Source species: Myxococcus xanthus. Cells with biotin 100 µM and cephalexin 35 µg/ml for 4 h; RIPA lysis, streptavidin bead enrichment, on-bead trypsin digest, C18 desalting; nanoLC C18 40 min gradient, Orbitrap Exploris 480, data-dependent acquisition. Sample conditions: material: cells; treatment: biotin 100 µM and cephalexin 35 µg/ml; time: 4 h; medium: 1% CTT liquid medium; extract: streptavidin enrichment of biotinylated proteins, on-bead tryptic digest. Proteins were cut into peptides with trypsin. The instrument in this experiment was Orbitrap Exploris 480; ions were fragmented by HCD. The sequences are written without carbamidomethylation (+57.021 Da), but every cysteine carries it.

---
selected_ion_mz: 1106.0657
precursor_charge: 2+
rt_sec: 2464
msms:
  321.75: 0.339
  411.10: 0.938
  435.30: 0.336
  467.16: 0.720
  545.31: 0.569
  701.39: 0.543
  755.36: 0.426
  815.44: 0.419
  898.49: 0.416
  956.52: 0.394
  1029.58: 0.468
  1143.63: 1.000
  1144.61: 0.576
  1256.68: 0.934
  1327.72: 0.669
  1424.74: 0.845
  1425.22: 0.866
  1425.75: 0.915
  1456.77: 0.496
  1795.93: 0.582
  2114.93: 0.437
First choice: NVSDPLEEALNTLNGVEQLR - 0.90
Formula: C93H155N27O35
Mass error: -0.5 ppm
Explained intensity: 51%
Bonds covered: 9 of 19
Neutral mass: 2210.117 Da
Marked peaks: 545.31 = y4; 701.39 = y6; 815.44 = y7; 1029.58 = y9; 1143.63 = y10; 1256.68 = y11; 1327.72 = y12; 1456.77 = y13; 1795.93 = y16; 898.49 = y16++; 755.36 = b7